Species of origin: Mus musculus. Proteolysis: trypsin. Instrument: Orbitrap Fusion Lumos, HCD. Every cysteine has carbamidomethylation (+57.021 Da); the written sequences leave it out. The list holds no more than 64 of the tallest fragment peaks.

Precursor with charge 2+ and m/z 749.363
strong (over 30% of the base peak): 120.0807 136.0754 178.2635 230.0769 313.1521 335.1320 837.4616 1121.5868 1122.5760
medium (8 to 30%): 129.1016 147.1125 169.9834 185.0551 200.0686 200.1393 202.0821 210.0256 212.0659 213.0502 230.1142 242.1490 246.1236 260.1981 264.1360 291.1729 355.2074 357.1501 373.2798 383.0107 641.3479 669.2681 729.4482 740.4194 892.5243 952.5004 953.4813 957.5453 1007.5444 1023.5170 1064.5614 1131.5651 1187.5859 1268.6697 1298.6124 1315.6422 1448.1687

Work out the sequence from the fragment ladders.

The neutral mass calculated from the precursor m/z 749.363 and charge 2+ is 1496.711 Da.

With water plus a proton (19.018) as the starting point, the y ladder from the C-terminus reads:
y1 147.1125: +128.0947 = K
y2 260.1981: +113.0856 = L/I
y3 373.2798: +113.0817 = L/I
y(n) 729.4482: +356.1684 = a stretch of undetermined residues
y(n) 892.5243: +163.0761 = Y
y(n) 1007.5444: +115.0201 = D
y(n) 1064.5614: +57.0170 = G
y(n) 1121.5868: +57.0254 = G
y(n) 1268.6697: +147.0829 = F
Beyond the last y ion, up to the whole peptide (MH+): 229.05 = a stretch of undetermined residues

Putting the steps together: [229.05 Da]FGGDY[356.1684 Da]LLK. This is not a full sequence. L stands for leucine or isoleucine, which have the same mass.

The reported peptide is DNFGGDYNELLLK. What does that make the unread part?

- DN: calculated 229.070, observed 229.05
- NEL: calculated 356.170, observed 356.1684
The peptide's calculated mass is 1496.715 Da.

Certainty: 99%
Fragment ions: y1 at 147.1125, y2 at 260.1981, y3 at 373.2798, y6 at 729.4482, y7 at 892.5243, y8 at 1007.5444, y9 at 1064.5614, y10 at 1121.5868, y11 at 1268.6697, b2 at 230.0769, y1-H2O at 129.1016, b2-H2O at 212.0659, b2-NH3 at 213.0502, a2 at 202.0821, imm F at 120.0807, imm Y at 136.0754